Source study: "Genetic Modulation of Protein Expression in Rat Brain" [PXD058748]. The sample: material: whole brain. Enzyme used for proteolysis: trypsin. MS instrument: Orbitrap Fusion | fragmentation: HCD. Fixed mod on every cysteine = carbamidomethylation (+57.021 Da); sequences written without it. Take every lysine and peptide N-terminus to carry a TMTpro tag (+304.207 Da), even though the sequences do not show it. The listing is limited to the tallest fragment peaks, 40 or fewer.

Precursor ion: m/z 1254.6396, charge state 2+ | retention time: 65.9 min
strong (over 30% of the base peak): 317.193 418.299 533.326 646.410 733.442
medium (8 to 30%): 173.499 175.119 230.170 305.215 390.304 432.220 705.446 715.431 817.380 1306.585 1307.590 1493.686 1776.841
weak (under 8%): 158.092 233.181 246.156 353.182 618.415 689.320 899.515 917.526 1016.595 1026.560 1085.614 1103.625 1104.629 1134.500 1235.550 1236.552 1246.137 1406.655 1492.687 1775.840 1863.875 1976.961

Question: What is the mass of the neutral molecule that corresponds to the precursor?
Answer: Applying (m/z − 1.00728) × 2 yields 2507.265 Da.

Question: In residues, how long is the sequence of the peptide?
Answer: Its length is 21 residues.

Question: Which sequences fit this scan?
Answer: {"LDLSPSVSVATSTEQQEDAAR": "very strong"}

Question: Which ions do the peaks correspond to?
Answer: 158.092 y1-NH3, 175.119 y1, 246.156 y2, 305.215 whole tag, 317.193 y3, 390.304 a1, 418.299 b1, 432.220 y4, 533.326 b2, 618.415 a3, 646.410 b3, 689.320 y6, 705.446 a4, 715.431 b4-H2O, 733.442 b4, 817.380 y7, 899.515 b6-H2O, 917.526 b6, 1016.595 b7, 1085.614 b8-H2O, 1103.625 b8, 1104.629 b8 13C, 1134.500 y10, 1235.550 y11, 1236.552 y11 13C, 1246.137 precursor-NH3++, 1306.585 y12, 1307.590 y12 13C, 1492.687 y14, 1493.686 y14 13C, 1775.840 y17

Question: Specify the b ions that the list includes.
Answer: b1, b2, b3, b4, b6, b7 and b8.

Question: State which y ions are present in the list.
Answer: y1, y2, y3, y4, y6, y7, y10, y11, y12, y14 and y17.

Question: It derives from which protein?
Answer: Serine/threonine-protein kinase MRCK beta (Cdc42bpb, Q7TT49), residues 981 to 1001.